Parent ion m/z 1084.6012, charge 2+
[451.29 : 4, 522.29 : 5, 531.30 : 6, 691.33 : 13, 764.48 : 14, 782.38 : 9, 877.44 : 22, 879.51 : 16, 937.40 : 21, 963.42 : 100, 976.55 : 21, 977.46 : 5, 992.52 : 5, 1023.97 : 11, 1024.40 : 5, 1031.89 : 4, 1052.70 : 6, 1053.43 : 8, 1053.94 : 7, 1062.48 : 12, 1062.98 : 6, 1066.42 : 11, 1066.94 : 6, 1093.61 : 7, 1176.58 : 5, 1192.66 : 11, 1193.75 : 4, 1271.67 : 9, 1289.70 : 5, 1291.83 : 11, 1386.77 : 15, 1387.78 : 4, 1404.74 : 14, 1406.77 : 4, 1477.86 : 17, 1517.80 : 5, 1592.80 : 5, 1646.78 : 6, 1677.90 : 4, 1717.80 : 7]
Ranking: {"[TMTpro]-AAEDADVVTIDLEAK[TMTpro]": "99%"}
Mods: a TMTpro tag on the N-terminus and a TMTpro tag on K15
Elemental formula: C82[13C]14H160N18[15N]4O33
Calculated monoisotopic mass: 2167.1869 Da
Intensity explained: 52%
Backbone bonds with an ion: 12 of 14
Species: Streptomyces formicae
Fragment ions:
- b6, 877.44
- b7, 976.55
- y11, 1477.86
- y5, 879.51
- b11-18, 1386.77
- y4, 764.48
- b11, 1404.74
- b4, 691.33
- y9, 1291.83
- y8, 1192.66
- b10-18, 1271.67
- y7, 1093.61
- b14, 1717.80
- b13, 1646.78
- y2, 522.29
- y6, 992.52
- b12, 1517.80
- b7 M+1, 977.46
- y12, 1592.80
- b10, 1289.70
- b9, 1176.58
- y10, 1406.77
- y1, 451.29
- b11-18 M+1, 1387.78
- y8 M+1, 1193.75

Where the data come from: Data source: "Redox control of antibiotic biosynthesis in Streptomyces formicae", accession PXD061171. The sample material stems from Streptomyces formicae. Experimental condition: material: whole-cell biomass; medium: SFM agar; time: 5 days growth. The enzyme used for digestion was trypsin. Note that the data were acquired on Orbitrap Eclipse with CID fragmentation. Low-resolution MS/MS; allow 0.5 m/z on fragment masses.